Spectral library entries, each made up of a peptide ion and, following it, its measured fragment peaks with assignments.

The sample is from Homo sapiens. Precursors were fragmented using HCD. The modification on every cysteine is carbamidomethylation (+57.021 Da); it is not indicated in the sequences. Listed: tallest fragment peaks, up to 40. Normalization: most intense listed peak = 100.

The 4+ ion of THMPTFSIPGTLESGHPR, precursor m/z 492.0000
* 110.072,19 = immonium H
* 120.081,60 = immonium F
* 127.087,9 = PG-CO internal
* 136.076,17
* 155.082,27 = PG internal
* 173.129,11
* 175.119,22 = y1
* 187.144,11 = TL-CO internal
* 215.139,14 = TL internal
* 238.119,12 = PGT-H2O internal
* 239.114,44 = b2
* 244.166,18
* 256.129,31 = PGT internal
* 272.172,45 = y2
* 285.135,13
* 350.849,41 = y10^3+
* 370.154,69 = b3
* 375.235,17
* 398.215,13
* 403.230,9
* 415.197,10
* 439.728,9 = y8-H2O^2+
* 466.252,21 = y4
* 477.245,16 = y9^2+
* 506.240,31
* 516.765,27 = y10-H2O^2+
* 525.771,100 = y10^2+
* 550.239,10 = b5-H2O
* 553.285,68 = y5
* 568.255,12 = b5
* 653.307,70
* 682.326,72 = y6
* 684.344,10
* 715.322,13 = b6
* 752.376,12
* 784.344,53 = b7-H2O
* 795.410,37 = y7
* 802.355,24 = b7
* 896.459,20 = y8
* 953.482,42 = y9
Probability correct: 90%

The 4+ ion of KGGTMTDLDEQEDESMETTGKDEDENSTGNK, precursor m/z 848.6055
* 240.098,19 = EQ-H2O internal
* 245.077,46 = DE internal
* 258.108,16 = EQ internal
* 318.176,14 = y3
* 373.135,14 = DEQ internal
* 418.211,15
* 475.234,19 = b5
* 486.292,17
* 524.738,23 = b10^2+
* 576.282,23 = b6
* 620.302,19 = y6
* 647.283,21 = y12^2+
* 691.308,79 = b7
* 697.812,22 = y13^2+
* 726.319,28
* 748.327,31 = y14^2+
* 749.342,39 = y7
* 803.847,16 = y15-H2O^2+
* 804.393,79 = b8
* 812.850,41 = y15^2+
* 827.352,34
* 840.353,20
* 864.367,16 = y8
* 878.370,46 = y16^2+
* 919.420,100 = b9
* 921.889,59 = y17^2+
* 986.406,42 = y18^2+
* 1035.415,19 = y19-NH3^2+
* 1043.922,90 = y19^2+
* 1048.461,46 = b10
* 1088.972,15
* 1089.481,24
* 1099.447,25 = y20-H2O^2+
* 1099.937,37 = y20-NH3^2+
* 1108.440,87 = y10
* 1163.959,35 = y21-NH3^2+
* 1176.521,25 = b11
* 1177.506,15
* 1293.547,16 = y12
* 1294.533,15
Probability correct: 99%